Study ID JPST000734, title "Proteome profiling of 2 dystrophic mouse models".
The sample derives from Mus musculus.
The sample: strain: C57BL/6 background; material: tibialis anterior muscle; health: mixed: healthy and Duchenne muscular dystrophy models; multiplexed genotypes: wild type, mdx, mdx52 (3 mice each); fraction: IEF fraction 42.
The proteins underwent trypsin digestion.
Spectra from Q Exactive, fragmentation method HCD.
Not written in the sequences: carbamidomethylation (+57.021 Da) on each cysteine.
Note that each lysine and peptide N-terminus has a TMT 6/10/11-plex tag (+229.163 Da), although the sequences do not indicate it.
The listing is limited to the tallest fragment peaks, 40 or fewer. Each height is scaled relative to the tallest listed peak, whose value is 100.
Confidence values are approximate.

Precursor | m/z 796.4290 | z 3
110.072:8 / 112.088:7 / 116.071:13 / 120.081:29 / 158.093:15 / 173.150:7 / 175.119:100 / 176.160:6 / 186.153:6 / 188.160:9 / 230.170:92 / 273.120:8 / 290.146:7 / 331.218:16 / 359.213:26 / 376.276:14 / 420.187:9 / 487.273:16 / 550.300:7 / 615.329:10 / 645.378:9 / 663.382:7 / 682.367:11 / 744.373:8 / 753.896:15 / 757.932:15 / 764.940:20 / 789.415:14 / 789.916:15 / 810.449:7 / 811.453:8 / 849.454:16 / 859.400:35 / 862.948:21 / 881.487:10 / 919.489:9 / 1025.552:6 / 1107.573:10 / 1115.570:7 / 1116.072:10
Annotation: imm(R-NH3) at 112.088, imm(F) at 120.081, y1-NH3 at 158.093, y1 at 175.119, cleaved tag at 230.170, y2-NH3 at 273.120, y2 at 290.146, a1 at 331.218, b1 at 359.213, y3-NH3 at 420.187, b2 at 487.273, y4 at 550.300, b3 at 615.329, y5-H2O at 645.378, y5 at 663.382, b7^2+ at 682.367, b4 at 744.373, b8^2+ at 753.896, y10^2+ at 764.940, b9^2+ at 789.415, b9^2+ 13C at 789.916, y6 at 810.449, b5 at 859.400, b10^2+ at 862.948, y7 at 881.487, b11^2+ at 919.489
Match: EQQEDFKE(me)AFLLFDR
Estimated confidence: fairly high
Formula: C104[13C]8H169N23[15N]2O32; Monoisotopic mass: 2386.2575 Da; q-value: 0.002; Stretches of unproven order: F6-K7, L12-F13